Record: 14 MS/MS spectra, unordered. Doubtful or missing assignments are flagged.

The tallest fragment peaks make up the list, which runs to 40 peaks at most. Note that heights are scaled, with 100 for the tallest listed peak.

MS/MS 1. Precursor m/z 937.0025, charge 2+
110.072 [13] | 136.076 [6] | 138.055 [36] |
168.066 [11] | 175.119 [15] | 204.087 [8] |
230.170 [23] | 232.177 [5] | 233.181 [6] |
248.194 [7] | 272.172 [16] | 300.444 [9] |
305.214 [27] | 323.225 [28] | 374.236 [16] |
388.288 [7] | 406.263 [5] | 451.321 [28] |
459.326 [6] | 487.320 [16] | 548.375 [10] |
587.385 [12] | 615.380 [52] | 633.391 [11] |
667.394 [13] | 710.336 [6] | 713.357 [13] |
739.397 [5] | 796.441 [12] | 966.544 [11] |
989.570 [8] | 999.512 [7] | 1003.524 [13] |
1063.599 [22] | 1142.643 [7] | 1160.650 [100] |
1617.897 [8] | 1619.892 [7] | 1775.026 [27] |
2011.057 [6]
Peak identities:
1160.65,y_8
615.38,b_3-98
451.32,y_1
305.21,tag ion
1063.60,y_7
487.32,b_2-98
667.39,y_3
713.36,b_3
796.44,y_4
966.54,y_6
1142.64,y_8-18
Putative peptide: [TMTpro]-S[Phospho]LQPPGIESEK[TMTpro]
How sure: firm, 99%
Calculated monoisotopic mass: 1871.9891 Da
Matched intensity: 47%
Precursor neutral mass: 1871.990 Da

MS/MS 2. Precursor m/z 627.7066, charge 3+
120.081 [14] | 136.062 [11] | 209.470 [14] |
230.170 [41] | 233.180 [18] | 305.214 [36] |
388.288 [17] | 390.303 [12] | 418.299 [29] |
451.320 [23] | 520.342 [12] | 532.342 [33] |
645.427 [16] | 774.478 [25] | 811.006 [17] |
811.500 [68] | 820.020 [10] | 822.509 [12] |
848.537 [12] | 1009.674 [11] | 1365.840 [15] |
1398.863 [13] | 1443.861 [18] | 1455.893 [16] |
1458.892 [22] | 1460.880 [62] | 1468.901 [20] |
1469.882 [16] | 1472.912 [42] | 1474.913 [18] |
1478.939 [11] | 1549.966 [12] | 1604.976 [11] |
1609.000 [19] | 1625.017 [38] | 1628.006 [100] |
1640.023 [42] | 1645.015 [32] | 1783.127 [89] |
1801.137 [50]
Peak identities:
305.21,tag ion
532.34,b_2
418.30,b_1
451.32,y_1
645.43,b_3
1365.84,y_7-98
520.34,y_2-98
390.30,a_1
1009.67,y_4-98
Putative peptide: [TMTpro]-LNIEGK[TMTpro]S[Phospho]K[TMTpro]
How sure: good, 95%
Calculated monoisotopic mass: 1880.0954 Da
Matched intensity: 17%
Precursor neutral mass: 1880.098 Da

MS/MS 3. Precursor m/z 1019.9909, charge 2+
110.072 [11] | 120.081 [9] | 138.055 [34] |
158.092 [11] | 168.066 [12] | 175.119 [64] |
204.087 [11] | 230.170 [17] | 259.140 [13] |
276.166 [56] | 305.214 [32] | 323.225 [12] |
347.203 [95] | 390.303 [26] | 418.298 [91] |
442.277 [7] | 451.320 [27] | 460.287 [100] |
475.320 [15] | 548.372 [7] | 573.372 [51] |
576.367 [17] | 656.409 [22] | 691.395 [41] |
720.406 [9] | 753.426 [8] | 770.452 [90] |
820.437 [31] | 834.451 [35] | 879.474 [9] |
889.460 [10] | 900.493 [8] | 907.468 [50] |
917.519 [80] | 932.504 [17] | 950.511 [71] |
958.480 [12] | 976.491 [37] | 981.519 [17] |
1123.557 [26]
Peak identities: none made
Putative peptide: no confident match
Precursor neutral mass: 2037.967 Da

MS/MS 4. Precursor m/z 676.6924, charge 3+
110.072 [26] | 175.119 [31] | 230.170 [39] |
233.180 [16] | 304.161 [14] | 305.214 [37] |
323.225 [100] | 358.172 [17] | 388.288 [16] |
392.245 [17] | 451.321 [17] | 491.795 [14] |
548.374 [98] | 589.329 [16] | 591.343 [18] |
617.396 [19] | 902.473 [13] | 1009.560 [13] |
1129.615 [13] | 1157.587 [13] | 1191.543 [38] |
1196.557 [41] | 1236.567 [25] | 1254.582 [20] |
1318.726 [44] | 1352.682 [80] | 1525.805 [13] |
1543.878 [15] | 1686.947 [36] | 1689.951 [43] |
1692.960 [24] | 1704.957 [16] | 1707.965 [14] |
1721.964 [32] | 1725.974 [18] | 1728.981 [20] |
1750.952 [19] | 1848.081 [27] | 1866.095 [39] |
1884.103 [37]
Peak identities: none made
Putative peptide: unknown
Precursor neutral mass: 2027.055 Da

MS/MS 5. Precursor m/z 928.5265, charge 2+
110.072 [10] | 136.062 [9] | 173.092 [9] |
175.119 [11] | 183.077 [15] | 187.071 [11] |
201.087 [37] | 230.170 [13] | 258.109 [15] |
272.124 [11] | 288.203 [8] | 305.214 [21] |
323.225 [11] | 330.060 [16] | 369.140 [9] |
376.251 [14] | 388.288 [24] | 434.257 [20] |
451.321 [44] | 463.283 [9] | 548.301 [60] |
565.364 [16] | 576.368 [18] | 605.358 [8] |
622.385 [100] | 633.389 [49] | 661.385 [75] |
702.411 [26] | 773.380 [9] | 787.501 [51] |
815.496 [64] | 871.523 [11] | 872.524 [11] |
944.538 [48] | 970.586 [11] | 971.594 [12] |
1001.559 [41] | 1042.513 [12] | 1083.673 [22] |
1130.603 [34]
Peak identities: none made
Putative peptide: unassigned
Precursor neutral mass: 1855.038 Da

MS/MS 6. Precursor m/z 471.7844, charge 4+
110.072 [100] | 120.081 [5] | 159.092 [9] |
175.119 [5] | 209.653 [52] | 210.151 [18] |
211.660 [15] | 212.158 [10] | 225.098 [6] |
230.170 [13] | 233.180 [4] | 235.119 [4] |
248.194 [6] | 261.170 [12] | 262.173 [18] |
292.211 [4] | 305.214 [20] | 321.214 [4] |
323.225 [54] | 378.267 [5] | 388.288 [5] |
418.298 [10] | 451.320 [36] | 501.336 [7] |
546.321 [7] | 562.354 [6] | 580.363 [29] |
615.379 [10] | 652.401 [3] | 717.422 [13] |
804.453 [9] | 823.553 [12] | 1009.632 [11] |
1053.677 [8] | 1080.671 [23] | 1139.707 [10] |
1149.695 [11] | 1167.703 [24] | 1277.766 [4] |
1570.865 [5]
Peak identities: none made
Putative peptide: no reliable match
Precursor neutral mass: 1883.108 Da

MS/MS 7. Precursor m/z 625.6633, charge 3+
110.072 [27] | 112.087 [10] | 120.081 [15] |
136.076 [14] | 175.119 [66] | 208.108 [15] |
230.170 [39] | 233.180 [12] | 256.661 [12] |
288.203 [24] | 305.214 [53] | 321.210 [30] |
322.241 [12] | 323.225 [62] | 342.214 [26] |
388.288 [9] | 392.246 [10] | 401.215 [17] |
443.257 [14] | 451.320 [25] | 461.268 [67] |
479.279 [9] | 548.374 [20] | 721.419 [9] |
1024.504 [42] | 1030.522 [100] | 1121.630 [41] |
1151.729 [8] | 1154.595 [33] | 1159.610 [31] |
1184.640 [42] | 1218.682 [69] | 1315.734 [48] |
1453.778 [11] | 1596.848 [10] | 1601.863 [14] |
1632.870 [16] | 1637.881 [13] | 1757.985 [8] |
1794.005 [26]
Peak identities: none made
Putative peptide: no reliable match
Precursor neutral mass: 1873.968 Da

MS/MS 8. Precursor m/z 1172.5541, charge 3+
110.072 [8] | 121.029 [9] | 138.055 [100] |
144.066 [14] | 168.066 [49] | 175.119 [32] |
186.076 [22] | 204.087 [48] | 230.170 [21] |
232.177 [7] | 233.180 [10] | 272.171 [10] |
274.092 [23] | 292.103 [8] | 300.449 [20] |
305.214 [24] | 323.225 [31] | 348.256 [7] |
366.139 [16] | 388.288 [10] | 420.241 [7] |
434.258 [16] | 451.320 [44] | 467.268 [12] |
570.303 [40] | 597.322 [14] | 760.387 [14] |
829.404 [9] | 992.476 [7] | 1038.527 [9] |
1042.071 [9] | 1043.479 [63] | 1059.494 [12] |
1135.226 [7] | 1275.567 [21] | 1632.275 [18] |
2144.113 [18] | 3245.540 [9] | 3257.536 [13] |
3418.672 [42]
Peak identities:
1043.48,y_9
570.30,y_4
175.12,y_1
305.21,tag ion
1275.57,b_8-98
434.26,b_1
760.39,b_3
597.32,b_2
1059.49,b_6-98
829.40,b_4-98
Putative peptide: [TMTpro]-EYYS[Phospho]TESEPLTNGGQK[TMTpro]PSSSDTFFR
How sure: tentative, 55%
Other contenders: [TMTpro]-EYYST[Phospho]ESEPLTNGGQK[TMTpro]PSSSDTFFR (speculative, 20%); [TMTpro]-EYYSTES[Phospho]EPLTNGGQK[TMTpro]PSSSDTFFR (speculative, 10%)
These differ only in where the modification sits.
Precursor neutral mass: 3514.640 Da

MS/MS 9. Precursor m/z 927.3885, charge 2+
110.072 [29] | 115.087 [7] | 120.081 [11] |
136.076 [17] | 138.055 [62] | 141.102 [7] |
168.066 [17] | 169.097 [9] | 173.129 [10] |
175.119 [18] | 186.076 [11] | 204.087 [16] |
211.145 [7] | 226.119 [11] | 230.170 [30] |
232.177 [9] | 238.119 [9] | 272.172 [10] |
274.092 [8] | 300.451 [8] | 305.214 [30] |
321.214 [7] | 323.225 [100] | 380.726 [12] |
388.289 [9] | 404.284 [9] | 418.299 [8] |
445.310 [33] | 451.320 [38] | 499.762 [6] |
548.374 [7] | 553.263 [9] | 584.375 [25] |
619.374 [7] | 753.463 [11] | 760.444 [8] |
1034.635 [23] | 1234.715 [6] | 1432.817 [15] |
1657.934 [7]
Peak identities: none made
Putative peptide: unknown
Precursor neutral mass: 1852.762 Da

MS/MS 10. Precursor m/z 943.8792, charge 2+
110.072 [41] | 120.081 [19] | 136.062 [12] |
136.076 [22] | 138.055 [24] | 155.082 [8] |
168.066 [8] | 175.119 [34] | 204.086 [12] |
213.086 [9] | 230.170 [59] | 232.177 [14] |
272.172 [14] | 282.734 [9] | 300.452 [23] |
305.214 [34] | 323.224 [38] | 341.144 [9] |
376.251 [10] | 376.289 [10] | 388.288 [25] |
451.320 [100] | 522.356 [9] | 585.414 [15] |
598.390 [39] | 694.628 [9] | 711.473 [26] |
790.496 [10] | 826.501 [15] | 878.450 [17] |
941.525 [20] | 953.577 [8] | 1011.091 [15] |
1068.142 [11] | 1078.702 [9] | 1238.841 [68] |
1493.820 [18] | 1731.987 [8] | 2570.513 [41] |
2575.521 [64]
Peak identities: none made
Putative peptide: none found
Precursor neutral mass: 1885.744 Da

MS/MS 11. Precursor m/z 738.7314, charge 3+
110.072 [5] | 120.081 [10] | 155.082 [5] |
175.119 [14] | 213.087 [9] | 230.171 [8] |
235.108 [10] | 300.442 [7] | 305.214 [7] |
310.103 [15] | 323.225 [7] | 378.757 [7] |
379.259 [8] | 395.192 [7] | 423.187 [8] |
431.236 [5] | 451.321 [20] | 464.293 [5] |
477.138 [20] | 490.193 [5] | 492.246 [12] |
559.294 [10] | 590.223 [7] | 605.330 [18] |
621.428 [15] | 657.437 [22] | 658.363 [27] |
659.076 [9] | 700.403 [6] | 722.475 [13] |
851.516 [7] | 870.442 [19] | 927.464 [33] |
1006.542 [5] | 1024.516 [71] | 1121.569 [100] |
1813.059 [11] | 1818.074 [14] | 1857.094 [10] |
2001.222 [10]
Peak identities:
657.44,b_3-98
451.32,y_1
621.43,y_3
722.48,y_4
305.21,tag ion
851.52,y_5
378.76,b_4-98^2
Putative peptide: [TMTpro]-RLT[Phospho]VTS[Phospho]LQETGLK[TMTpro]
How sure: tentative, 45%
Other contenders: [TMTpro]-RLT[Phospho]VT[Phospho]SLQETGLK[TMTpro] (speculative, 35%); [TMTpro]-RLTVT[Phospho]S[Phospho]LQETGLK[TMTpro] (speculative, 5%)
These differ only in where the modification sits.
Precursor neutral mass: 2213.172 Da

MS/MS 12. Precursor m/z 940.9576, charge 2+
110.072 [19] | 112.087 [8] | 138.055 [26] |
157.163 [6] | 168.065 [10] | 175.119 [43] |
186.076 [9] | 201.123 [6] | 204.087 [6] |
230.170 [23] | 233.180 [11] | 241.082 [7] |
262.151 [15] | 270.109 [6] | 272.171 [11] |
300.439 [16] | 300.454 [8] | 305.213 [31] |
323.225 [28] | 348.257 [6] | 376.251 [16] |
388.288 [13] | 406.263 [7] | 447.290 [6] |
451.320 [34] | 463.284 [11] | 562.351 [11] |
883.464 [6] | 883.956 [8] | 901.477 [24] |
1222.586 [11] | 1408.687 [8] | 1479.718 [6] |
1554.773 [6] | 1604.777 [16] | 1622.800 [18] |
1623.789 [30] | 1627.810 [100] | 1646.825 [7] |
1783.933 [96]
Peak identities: none made
Putative peptide: none found
Precursor neutral mass: 1879.901 Da

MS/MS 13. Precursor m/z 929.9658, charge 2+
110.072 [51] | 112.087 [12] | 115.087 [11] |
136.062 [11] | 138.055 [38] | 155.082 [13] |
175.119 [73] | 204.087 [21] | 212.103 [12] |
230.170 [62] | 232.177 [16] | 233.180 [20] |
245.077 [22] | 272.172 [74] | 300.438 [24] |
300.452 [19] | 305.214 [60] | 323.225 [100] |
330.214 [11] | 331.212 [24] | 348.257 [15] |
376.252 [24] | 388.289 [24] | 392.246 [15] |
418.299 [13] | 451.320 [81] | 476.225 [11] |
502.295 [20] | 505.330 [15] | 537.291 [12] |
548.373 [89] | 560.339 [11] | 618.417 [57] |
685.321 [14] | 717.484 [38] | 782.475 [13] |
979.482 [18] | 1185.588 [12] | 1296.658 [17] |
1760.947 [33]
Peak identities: none made
Putative peptide: unassigned
Precursor neutral mass: 1857.917 Da

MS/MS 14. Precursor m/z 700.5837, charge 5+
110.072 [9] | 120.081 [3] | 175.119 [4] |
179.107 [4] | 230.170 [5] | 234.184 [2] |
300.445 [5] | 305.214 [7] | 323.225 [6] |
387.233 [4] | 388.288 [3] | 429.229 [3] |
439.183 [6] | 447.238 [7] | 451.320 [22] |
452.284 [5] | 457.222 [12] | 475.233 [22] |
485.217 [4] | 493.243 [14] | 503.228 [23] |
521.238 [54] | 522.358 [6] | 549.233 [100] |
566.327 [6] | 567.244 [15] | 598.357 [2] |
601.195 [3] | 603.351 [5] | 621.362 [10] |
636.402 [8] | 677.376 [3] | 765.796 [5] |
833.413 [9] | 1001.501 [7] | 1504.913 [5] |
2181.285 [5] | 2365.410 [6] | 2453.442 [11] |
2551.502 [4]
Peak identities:
451.32,y_1
110.07,H immonium
636.40,y_3
305.21,tag ion
522.36,y_2
566.33,b_2
1504.91,y_8
452.28,b_1
387.23,y_4^2
120.08,F immonium
Putative peptide: [TMTpro]-FNTS[Phospho]DVSAIEK[TMTpro]NK[TMTpro]EGLHNAK[TMTpro]
How sure: tentative, 40%
Other contenders: [TMTpro]-FNTSDVS[Phospho]AIEK[TMTpro]NK[TMTpro]EGLHNAK[TMTpro] (speculative, 20%); [TMTpro]-FNT[Phospho]SDVSAIEK[TMTpro]NK[TMTpro]EGLHNAK[TMTpro] (speculative, 20%)
These differ only in where the modification sits.
Precursor neutral mass: 3497.882 Da

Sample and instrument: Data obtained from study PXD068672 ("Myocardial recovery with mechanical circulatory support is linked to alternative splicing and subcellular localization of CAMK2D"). The sample comes from Homo sapiens. Protein cleavage by trypsin. Acquired on Q Exactive HF-X. Fragment m/z values are singly charged equivalents where a charge could be assigned, and as recorded otherwise.